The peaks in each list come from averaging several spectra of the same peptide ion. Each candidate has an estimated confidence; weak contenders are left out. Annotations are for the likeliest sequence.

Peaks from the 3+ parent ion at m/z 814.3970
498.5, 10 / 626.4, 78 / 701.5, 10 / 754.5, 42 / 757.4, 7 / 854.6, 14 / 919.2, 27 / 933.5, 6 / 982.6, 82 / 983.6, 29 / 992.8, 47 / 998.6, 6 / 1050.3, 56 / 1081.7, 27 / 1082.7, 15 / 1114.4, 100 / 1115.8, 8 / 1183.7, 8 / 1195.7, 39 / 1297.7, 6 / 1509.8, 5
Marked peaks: y13++ 754.5, y16++ 919.2, b8 933.5, y17++ 992.8, b17++ 998.6, y18++ 1050.3, b19-H2O++ 1081.7, y19++ 1114.4, y10 1183.7
Top candidate: TIQDFTARPDIADDC(cam)YLLASR
Confidence: very likely
Elemental formula: C105H165N29O36S; Calculated mass: 2440.1693 Da; Explained intensity: 51%; Residues the ladder does not order: T1-I2, T6-R8, P9-I11, A12-L17, L18-R21

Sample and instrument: Sample species: Zea mays. MS2 fragmentation method: HCD. Fragment m/z values are accurate only to about 0.5.